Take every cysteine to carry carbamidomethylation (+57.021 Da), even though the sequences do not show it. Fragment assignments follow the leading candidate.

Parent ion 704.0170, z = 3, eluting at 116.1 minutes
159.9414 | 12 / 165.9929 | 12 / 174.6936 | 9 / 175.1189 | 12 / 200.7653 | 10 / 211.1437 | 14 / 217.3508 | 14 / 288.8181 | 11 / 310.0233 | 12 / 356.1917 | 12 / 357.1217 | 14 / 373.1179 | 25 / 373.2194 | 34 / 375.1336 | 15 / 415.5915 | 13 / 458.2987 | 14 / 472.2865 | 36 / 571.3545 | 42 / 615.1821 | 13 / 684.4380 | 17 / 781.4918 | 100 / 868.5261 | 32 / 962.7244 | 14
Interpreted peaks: 175.1189 [y1], 211.1437 [internal PL], 356.1917 [y3-NH3], 357.1217 [b3-H2O], 373.2194 [y3], 375.1336 [b3], 472.2865 [y4], 571.3545 [y5], 684.4380 [y6], 781.4918 [y7], 868.5261 [y8]
Peptide matches: {"ENMIGM[+15.9949]SFTNTSPLVVPTR": "more likely than not", "ENM[+15.9949]IGMSFTNTSPLVVPTR": "less likely"}
Localization is not certain.
Species: Sparus aurata

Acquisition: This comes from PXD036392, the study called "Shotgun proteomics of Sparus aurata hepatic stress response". The sample is from Sparus aurata. Protease used: trypsin. Measurements were performed with Q Exactive as the instrument.